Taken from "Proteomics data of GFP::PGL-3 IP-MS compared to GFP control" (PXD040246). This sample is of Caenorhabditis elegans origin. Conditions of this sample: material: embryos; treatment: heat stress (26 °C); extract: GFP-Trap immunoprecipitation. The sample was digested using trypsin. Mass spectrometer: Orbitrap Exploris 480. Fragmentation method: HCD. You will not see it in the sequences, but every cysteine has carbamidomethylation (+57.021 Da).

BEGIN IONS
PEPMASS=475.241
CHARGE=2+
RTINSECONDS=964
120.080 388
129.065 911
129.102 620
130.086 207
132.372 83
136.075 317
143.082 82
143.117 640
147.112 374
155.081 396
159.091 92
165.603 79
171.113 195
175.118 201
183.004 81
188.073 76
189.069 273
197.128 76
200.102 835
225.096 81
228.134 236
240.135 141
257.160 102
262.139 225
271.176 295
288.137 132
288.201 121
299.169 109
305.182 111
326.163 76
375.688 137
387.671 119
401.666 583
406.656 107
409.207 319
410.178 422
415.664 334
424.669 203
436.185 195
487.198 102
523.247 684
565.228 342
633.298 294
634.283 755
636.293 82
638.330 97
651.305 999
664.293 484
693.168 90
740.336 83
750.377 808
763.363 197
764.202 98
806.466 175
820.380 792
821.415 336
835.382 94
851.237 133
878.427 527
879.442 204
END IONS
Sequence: AGAVQNFDK (confident, 99%)
Modified residues: none; Formula: C41H64N12O14; Calculated mass: 948.4665 Da; Intensity explained: 57%; Protein's organism: Caenorhabditis elegans; Residues the ladder does not order: none
Annotation: 147.112 (y1) | 262.139 (y2) | 409.207 (y3) | 523.247 (y4) | 651.305 (y5) | 750.377 (y6) | 375.688 (y6(2+)) | 821.415 (y7) | 878.427 (y8) | 129.065 (b2) | 200.102 (b3) | 299.169 (b4) | 129.102 (y1-H2O) | 130.086 (y1-NH3) | 633.298 (y5-H2O) | 634.283 (y5-NH3) | 271.176 (a4) | 143.117 (AV-CO internal) | 171.113 (AV internal) | 228.134 (VQ internal) | 120.080 (immonium F)